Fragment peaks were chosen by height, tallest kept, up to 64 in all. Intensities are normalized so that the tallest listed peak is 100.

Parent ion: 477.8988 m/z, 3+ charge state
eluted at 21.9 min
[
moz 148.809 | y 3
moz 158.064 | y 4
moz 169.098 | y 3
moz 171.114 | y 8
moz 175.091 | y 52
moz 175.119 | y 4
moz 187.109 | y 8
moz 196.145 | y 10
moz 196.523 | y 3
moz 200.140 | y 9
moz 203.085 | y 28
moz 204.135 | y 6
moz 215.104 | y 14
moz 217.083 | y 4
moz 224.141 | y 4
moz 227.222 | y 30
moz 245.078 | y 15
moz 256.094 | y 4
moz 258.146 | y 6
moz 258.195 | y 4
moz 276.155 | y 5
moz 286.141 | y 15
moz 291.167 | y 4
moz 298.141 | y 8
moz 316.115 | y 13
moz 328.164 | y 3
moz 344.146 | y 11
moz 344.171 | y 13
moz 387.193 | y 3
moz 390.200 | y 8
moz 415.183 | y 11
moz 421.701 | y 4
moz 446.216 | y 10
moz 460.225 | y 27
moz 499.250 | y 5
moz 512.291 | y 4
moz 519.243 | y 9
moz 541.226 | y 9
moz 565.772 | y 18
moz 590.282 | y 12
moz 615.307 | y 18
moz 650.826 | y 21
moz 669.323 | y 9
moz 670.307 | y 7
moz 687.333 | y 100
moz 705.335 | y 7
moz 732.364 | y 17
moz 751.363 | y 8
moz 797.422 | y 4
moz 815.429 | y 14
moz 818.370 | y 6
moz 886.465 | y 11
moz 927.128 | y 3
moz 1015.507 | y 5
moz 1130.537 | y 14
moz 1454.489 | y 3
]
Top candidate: MAVDEAKPAENEK, secure
PTMs: none | Formula: C59H98N16O23S | Bonds covered: 11 of 12
Fragment matches: 687.333 [y6], 175.091 [a2], 203.085 [b2], 650.826 [y12^2], 565.772 [y10^2], 615.307 [y11^2], 245.078 [int(DE)], 286.141 [int(AVD)], 1130.537 [y10], 215.104 [int(VD)], 815.429 [y7], 344.171 [y6^2], 316.115 [int(DEA)], 590.282 [y5], 886.465 [y8], 344.146 [int(VDE)], 415.183 [int(AVDE)], 519.243 [y4], 200.140 [int(AK)], 669.323 [y6-H2O], 541.226 [int(PAENE)], 171.114 [int(AV)], 390.200 [y3], 298.141 [int(PAE)], 187.109 [int(VD-CO)], 670.307 [y6-NH3], 258.146 [y2-H2O], 1015.507 [y9], 276.155 [y2], 499.250 [y9-H2O^2], 217.083 [int(DE-CO)], 797.422 [y7-H2O], 169.098 [int(PA)]

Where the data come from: Sample origin: Danio rerio. The digesting enzyme was trypsin. Tandem mass spectra were obtained by HCD.